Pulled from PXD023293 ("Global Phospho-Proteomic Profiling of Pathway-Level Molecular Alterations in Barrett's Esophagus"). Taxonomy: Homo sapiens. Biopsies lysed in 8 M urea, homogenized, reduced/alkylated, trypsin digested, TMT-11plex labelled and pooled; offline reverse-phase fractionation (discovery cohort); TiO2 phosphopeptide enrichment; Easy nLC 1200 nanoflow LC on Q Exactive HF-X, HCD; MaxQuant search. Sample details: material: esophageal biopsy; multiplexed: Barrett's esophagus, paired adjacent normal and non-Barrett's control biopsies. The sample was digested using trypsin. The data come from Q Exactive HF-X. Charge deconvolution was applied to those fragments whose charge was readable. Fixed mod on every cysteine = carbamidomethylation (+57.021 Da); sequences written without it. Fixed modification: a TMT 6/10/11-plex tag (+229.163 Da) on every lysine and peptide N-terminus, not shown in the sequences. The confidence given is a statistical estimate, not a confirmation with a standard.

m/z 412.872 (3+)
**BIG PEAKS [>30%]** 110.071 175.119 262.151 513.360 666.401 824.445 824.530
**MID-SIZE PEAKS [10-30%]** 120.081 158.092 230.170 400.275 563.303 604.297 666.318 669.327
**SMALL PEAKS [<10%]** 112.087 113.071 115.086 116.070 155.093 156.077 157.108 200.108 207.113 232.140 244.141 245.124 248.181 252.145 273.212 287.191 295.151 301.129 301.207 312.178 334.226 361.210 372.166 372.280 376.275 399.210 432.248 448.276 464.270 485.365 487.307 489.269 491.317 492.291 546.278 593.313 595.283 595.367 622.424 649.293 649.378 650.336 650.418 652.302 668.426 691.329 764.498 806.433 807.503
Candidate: MAGDSFHSR (high)
Molecular formula: C49[13C]4H82N15[15N]O16S
Monoisotopic mass: 1235.5920 Da
Cleavages seen: 8 of 8
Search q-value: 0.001
Organism: Homo sapiens
Peaks accounted for: {"110.071": "imm(H)", "112.087": "imm(R-NH3)", "120.081": "imm(F)", "157.108": "y1-H2O", "158.092": "y1-NH3", "175.119": "y1", "200.108": "y3^2+", "230.170": "whole tag", "244.141": "y2-H2O", "245.124": "y2-NH3", "262.151": "y2", "361.210": "b1", "372.166": "internal SFH", "399.210": "y3", "432.248": "b2", "489.269": "b3", "546.278": "y4", "604.297": "b4", "691.329": "b5"}